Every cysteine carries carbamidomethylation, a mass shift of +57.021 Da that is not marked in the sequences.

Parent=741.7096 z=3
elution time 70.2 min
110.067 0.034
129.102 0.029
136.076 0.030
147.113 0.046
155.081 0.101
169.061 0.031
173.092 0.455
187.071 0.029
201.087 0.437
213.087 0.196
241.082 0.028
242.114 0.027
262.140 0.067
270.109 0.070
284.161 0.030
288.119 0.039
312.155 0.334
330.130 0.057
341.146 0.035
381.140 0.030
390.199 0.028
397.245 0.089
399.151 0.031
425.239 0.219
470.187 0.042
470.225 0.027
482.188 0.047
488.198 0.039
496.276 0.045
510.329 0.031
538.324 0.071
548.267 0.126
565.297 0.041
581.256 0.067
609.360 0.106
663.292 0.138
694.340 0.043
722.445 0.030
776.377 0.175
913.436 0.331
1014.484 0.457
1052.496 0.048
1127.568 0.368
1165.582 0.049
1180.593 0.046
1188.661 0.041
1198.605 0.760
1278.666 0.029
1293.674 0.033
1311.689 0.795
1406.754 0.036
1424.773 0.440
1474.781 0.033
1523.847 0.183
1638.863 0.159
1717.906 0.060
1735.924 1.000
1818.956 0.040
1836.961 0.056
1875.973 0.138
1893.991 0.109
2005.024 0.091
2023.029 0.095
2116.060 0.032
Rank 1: AEEGTPDVIIALTHLDSAQDK
ID confidence: 0.99
Mods: none
Elemental formula: C95H155N25O36
Intensity explained: 89%
Cleavages seen: 18 of 20
Neutral mass: 2222.107 Da
Residues whose order the peaks leave open: A1-E2, S17-A18
Peaks accounted for:
ion	m/z
y(1)-H2O	129.10
y(1)	147.11
EG-H2O internal	169.06
a(2)	173.09
EG internal	187.07
b(2)	201.09
PD internal	213.09
y(2)	262.14
EGT-H2O internal	270.11
EGT internal	288.12
PDV internal	312.16
b(3)	330.13
y(3)	390.20
PDVI internal	425.24
b(5)-H2O	470.19
b(5)	488.20
PDVII internal	538.32
y(5)	548.27
PDVIIA internal	609.36
y(6)	663.29
y(7)	776.38
y(8)	913.44
y(9)	1014.48
y(10)	1127.57
y(11)-H2O	1180.59
y(11)	1198.61
y(12)-H2O	1293.67
y(12)	1311.69
y(13)-H2O	1406.75
y(13)	1424.77
y(14)	1523.85
y(15)	1638.86
y(16)-H2O	1717.91
y(16)	1735.92
y(17)-H2O	1818.96
y(17)	1836.96
y(18)-H2O	1875.97
y(18)	1893.99
y(19)-H2O	2005.02
y(19)	2023.03

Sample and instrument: Digestion of the proteins employed trypsin. What were the spectra measured on? Orbitrap Exploris 480.